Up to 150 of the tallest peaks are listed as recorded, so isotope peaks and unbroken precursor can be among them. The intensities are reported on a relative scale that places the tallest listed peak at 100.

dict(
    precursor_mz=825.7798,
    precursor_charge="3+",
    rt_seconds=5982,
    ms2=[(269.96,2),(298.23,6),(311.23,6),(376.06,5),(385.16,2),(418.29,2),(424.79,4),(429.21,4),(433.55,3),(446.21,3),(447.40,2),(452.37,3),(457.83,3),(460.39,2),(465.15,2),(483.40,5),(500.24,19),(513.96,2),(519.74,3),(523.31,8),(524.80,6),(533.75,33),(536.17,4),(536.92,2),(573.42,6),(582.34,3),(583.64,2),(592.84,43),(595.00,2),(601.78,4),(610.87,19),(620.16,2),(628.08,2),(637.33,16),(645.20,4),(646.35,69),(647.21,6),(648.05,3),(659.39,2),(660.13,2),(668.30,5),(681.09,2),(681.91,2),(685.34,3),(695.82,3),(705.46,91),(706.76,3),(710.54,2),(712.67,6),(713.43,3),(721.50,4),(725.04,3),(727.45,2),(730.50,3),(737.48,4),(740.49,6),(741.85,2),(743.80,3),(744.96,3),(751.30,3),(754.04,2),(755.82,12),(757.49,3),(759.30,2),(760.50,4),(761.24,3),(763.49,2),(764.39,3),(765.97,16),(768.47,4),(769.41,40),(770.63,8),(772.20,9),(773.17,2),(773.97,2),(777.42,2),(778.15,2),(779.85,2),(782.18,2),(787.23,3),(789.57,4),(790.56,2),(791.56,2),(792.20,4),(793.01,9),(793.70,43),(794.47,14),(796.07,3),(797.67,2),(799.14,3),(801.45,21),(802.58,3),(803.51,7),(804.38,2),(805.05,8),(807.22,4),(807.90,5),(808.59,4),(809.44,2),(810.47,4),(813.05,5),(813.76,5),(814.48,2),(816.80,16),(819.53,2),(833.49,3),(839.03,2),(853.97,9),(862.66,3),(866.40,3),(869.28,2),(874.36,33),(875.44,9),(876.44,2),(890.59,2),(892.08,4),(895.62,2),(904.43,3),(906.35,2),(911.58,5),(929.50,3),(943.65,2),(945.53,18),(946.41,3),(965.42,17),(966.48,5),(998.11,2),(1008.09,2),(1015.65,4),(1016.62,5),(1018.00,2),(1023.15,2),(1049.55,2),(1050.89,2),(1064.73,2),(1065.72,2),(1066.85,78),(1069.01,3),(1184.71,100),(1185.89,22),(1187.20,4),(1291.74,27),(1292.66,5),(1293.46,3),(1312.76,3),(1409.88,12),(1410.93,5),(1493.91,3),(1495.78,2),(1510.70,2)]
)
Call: (tmt)-GAAAPATPVTPGAPAAAPMTVAEAR - 0.99
Chemical formula: C105[13C]4H180N29[15N]O33S
Mass error: +0.9 ppm
Explained intensity: 63%
Backbone bonds with an ion: 15 of 24
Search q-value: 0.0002
Ion assignments: 446.21 = y4; 500.24 = b4; 533.75 = b10(2+); 592.84 = y12(2+); 610.87 = b12(2+); 637.33 = b13-18(2+); 646.35 = y6; 647.21 = y6 13C; 668.30 = b6; 705.46 = y15(2+); 755.82 = y16(2+); 765.97 = b16(2+); 769.41 = b7; 777.42 = y7; 801.45 = b17(2+); 853.97 = y18(2+); 866.40 = b8; 874.36 = y8; 875.44 = y8 13C; 945.53 = y9; 946.41 = y9 13C; 965.42 = b9; 966.48 = b9 13C; 1016.62 = y10; 1066.85 = b10; 1184.71 = y12; 1185.89 = y12 13C; 1291.74 = b13; 1292.66 = b13 13C; 1312.76 = y14; 1409.88 = y15; 1410.93 = y15 13C

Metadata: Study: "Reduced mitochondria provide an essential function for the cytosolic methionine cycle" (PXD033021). Source organism: Paratrimastix pyriformis. Conditions of this sample: material: cells; tmt channels: differential centrifugation subcellular fractions (LOPIT). Cleavage enzyme: trypsin. Mass spectrometer Orbitrap Fusion, fragmentation CID. The fragment scans are low resolution (about ±0.5 m/z).